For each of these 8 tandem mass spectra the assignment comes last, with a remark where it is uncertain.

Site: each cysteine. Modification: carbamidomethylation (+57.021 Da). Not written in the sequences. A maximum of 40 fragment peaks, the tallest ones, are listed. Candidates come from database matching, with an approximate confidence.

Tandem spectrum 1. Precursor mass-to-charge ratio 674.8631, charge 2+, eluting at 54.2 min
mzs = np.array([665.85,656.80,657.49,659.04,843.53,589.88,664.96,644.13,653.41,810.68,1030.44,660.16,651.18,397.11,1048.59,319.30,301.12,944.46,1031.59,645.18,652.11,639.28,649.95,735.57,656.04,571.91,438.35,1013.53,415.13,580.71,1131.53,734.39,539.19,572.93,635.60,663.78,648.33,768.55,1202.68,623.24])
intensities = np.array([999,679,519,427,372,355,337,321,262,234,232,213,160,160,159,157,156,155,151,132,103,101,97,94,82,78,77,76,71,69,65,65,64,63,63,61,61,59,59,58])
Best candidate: GIFSTYNQLTAK[Label:13C(6)]
Confidence in the match: 0.90
Formula: C55[13C]6H95N15O19 | Mass error: -1.0 ppm | Share of listed intensity explained: 29% | Backbone bonds with an ion: 4 of 11 | Organism: Saccharomyces cerevisiae | Precursor neutral mass: 1347.712 Da
Annotation:
y4: 438.35
y10²⁺: 589.88
b6-H2O: 651.18
precursor-H2O²⁺: 665.85
y7: 843.53
y8: 944.46
y9-H2O: 1013.53

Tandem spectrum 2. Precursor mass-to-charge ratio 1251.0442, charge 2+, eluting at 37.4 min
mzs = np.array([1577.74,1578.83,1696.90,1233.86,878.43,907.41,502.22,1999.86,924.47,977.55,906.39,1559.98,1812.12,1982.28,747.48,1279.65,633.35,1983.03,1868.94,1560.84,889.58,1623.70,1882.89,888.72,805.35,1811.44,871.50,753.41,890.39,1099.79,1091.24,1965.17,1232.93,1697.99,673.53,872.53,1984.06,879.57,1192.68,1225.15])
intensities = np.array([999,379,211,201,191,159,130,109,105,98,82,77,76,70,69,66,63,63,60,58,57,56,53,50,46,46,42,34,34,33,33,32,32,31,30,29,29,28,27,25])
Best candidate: SSENSNADLPSNSSQVMNMPEEK[Label:13C(6)]
Confidence in the match: 0.60
Precursor neutral mass: 2500.074 Da
Annotation:
b7-NH3: 673.53
y6: 753.41
b8: 805.35
y16²⁺: 906.39
y20²⁺: 1099.79
y15: 1696.90
y15 M+1: 1697.99
y16: 1812.12
y17: 1882.89

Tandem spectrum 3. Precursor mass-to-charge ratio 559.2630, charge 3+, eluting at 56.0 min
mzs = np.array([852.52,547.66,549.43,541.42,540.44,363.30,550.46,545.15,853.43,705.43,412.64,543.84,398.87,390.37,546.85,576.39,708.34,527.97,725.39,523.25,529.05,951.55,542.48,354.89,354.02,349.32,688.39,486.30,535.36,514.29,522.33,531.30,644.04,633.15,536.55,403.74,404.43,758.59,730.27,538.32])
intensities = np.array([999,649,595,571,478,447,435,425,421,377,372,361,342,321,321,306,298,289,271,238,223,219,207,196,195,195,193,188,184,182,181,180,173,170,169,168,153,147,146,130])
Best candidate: CGGHLGHVFEGEGWK[Label:13C(6)]
Confidence in the match: 0.30
Precursor neutral mass: 1674.767 Da
Annotation:
b10²⁺ or y9²⁺: 547.66
y10²⁺ or b11²⁺: 576.39
y11²⁺: 633.15
y13²⁺: 730.27
y14²⁺: 758.59

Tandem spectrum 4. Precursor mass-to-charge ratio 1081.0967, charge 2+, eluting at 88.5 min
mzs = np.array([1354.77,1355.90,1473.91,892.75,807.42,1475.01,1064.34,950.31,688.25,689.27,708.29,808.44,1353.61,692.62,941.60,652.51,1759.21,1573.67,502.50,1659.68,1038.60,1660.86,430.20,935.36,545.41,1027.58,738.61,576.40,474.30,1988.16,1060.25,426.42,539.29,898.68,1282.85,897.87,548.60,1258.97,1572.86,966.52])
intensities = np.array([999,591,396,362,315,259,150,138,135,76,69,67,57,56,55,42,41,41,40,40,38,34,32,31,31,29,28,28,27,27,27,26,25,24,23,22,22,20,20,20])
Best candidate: ECALISKTAGGIGLHIHNIR selected as M+1
Confidence in the match: 0.70
Precursor neutral mass: 2160.179 Da (M+1 peak)
Annotation:
b4: 474.30
y4: 539.29
y5: 652.51
y8-H2O: 941.60
b13: 1258.97
b14-NH3: 1354.77
b14-NH3 M+1: 1355.90
b17: 1759.21

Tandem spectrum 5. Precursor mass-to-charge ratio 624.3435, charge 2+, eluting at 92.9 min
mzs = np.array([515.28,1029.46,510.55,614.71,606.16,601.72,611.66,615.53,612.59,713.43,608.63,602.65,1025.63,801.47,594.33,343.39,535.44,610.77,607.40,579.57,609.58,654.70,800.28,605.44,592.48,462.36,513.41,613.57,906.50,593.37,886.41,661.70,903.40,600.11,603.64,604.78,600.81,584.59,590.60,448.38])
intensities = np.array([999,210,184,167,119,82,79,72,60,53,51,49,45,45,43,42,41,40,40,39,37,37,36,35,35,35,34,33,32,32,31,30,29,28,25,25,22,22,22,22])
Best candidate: none found
Precursor neutral mass: 1246.672 Da

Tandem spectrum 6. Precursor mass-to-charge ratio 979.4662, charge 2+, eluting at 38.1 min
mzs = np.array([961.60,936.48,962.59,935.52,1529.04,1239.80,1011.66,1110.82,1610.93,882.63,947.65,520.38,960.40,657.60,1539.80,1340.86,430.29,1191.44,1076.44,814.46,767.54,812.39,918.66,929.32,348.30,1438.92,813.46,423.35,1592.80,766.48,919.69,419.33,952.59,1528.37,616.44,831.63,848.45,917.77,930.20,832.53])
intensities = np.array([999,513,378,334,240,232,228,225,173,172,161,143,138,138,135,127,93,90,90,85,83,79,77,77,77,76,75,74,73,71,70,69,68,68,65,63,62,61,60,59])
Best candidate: SENVSTTEVEDQLTASNK[Label:13C(6)]
Confidence in the match: 0.99
Formula: C72[13C]6H130N22O36 | Mass error: -2.1 ppm | Share of listed intensity explained: 35% | Backbone bonds with an ion: 8 of 17 | Organism: Saccharomyces cerevisiae | Precursor neutral mass: 1956.918 Da
Annotation:
b4: 430.29
y7: 767.54
y15²⁺: 814.46
b8-NH3: 831.63
b8: 848.45
y8: 882.63
b9: 947.65
y9: 1011.66
b10: 1076.44
y10: 1110.82
b11: 1191.44
y11: 1239.80
y12: 1340.86
y14: 1529.04
y15-NH3: 1610.93

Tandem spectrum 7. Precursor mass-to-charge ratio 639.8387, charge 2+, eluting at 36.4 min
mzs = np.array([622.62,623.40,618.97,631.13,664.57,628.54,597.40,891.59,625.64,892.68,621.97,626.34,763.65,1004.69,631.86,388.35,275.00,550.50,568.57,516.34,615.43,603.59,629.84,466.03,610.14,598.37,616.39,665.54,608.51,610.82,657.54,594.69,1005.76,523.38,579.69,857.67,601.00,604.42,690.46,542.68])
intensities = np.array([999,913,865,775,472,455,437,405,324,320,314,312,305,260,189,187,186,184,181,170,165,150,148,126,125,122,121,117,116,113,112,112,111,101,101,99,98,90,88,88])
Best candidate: NCIQVNQQLR[Label:13C(6)]
Confidence in the match: 0.99
Formula: C45[13C]6H89N19O17S | Mass error: +1.8 ppm | Share of listed intensity explained: 34% | Backbone bonds with an ion: 5 of 9 | Organism: Saccharomyces cerevisiae | Precursor neutral mass: 1277.663 Da
Annotation:
b3: 388.35
b4: 516.34
y4: 550.50
b5-H2O: 597.40
b5: 615.43
precursor-H2O²⁺: 631.13
y5: 664.57
y5 M+1: 665.54
y6: 763.65
y7: 891.59
y8: 1004.69
y8 M+1: 1005.76

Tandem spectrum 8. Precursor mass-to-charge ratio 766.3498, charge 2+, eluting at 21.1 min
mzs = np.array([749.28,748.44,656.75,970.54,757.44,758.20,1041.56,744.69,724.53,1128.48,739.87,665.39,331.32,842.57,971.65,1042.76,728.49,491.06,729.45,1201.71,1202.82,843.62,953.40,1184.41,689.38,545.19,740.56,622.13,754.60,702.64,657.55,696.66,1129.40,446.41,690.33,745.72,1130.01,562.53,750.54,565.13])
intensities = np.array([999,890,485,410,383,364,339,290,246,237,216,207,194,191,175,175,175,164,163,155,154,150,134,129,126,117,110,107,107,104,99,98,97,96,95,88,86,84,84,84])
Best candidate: DSSNSAQNYLDSPK[Label:13C(6)]
Confidence in the match: 0.99
Formula: C56[13C]6H96N18O27 | Mass error: -2.8 ppm | Share of listed intensity explained: 33% | Backbone bonds with an ion: 7 of 13 | Organism: Saccharomyces cerevisiae | Precursor neutral mass: 1530.685 Da
Annotation:
b5: 491.06
b6-NH3: 545.19
y5 or y10²⁺: 565.13
y11²⁺: 622.13
y12²⁺: 665.39
y6: 728.49
precursor-H2O²⁺: 757.44
y7: 842.57
y8-NH3: 953.40
y8: 970.54
y8 M+1: 971.65
y9: 1041.56
y10: 1128.48
y10 M+1: 1129.40

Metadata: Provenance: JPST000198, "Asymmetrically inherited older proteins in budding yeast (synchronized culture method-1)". The sample under study is from Saccharomyces cerevisiae. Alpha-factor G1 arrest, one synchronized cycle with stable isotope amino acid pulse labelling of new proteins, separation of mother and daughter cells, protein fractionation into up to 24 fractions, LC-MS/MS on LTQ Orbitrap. The digest was prepared with trypsin. Spectra from LTQ Orbitrap. Expect fragment mass errors of up to 0.5 m/z.